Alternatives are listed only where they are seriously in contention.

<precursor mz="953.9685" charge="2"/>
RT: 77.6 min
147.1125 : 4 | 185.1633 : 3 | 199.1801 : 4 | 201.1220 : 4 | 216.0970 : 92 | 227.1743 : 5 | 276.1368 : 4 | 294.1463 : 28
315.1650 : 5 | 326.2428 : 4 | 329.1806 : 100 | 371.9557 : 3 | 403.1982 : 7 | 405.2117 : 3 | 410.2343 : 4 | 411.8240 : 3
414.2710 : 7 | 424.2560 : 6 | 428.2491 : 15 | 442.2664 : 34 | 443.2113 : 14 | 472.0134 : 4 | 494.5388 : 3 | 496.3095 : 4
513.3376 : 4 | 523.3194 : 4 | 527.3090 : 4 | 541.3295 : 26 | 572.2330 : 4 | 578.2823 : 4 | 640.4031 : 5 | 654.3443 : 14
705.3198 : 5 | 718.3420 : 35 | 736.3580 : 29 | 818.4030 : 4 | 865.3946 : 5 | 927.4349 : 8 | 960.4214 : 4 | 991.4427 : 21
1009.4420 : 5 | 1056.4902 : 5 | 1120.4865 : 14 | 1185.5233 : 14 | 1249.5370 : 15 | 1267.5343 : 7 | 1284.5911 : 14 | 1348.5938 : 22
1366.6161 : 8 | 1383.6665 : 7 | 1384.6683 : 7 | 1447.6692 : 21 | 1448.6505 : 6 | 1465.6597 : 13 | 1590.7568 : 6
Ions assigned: 147.11 = y_1, 199.18 = int. LI-CO, 216.10 = b_2, 227.17 = int. LI, 276.14 = y_2-H2O, 294.15 = y_2, 326.24 = int. LIV, 329.18 = b_3, 414.27 = a_4, 424.26 = b_4-H2O, 442.27 = b_4, 443.21 = int. P(+15.99)SEL, 513.34 = a_5, 523.32 = b_5-H2O, 541.33 = b_5, 640.40 = b_6, 718.34 = y_6-H2O, 736.36 = y_6, 865.39 = y_7, 991.44 = y_9-H2O, 1009.44 = y_9, 1120.49 = y_10-H2O, 1249.54 = y_11-H2O, 1267.53 = y_11, 1348.59 = y_12-H2O, 1366.62 = y_12, 1447.67 = y_13-H2O, 1448.65 = y_13-NH3, 1465.66 = y_13
Call: SQLIVVEEGSEP(+15.99)SELM(+15.99)K
Confidence in the match: medium, 70%
Precursor neutral mass: 1905.922 Da

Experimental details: The sample comes from Mus musculus. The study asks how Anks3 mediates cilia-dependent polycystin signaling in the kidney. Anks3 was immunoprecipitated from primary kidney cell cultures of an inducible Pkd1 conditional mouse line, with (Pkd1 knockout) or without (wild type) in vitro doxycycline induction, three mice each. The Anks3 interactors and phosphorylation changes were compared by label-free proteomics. Protein cleavage by trypsin. The experiment used Q Exactive Plus as its mass spectrometer.